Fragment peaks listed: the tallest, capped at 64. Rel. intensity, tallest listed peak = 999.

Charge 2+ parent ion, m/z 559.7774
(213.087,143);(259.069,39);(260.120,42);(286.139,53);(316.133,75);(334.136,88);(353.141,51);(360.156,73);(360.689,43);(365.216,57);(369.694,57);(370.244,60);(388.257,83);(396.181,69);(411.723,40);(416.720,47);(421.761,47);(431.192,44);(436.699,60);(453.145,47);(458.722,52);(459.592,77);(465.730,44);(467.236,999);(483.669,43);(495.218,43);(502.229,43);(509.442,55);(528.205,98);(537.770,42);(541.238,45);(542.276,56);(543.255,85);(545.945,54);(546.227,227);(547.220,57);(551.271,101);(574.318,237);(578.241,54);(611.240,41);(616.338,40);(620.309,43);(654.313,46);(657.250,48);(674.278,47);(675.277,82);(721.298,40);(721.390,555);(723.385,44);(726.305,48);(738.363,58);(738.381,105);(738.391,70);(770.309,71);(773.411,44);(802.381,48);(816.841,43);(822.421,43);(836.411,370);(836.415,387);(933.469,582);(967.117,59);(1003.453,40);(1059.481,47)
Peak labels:
388.257 → y3
574.318 → y5
721.390 → y6
836.415 → y7
933.469 → y8
467.236 → y8(2+)
370.244 → y3-H2O
458.722 → y8-NH3(2+)
528.205 → b5-NH3
551.271 → precursor-NH3(2+)
213.087 → int(PD)
360.156 → int(PDF)
431.192 → int(PDFA)
674.278 → int(PDFADQ)
Proposed peptides:
#1 ANPDFADQIK, 90%
Modifications: none
Formula: C49H75N13O17
Calculated mass: 1117.5404 Da
Precursor mass error: -0.1 ppm
Explained intensity: 52%
Backbone bonds with an ion: 5 of 9
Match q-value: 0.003
From protein: Uncharacterized protein (CHGG_08614, Q2GTU0)
Location: 162-171
Protein's organism: Chaetomium globosum
Precursor neutral mass: 1117.540 Da

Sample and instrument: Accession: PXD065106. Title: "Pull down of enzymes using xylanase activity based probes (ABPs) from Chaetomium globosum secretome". organism=Chaetomium globosum. Recorded for this sample: material: secretome; medium: Mandels medium with 10 g/L arabinoxylan; extract: streptavidin bead pull-down, tryptic digest. The peptides result from digestion with trypsin. Note that the instrument was timsTOF HT.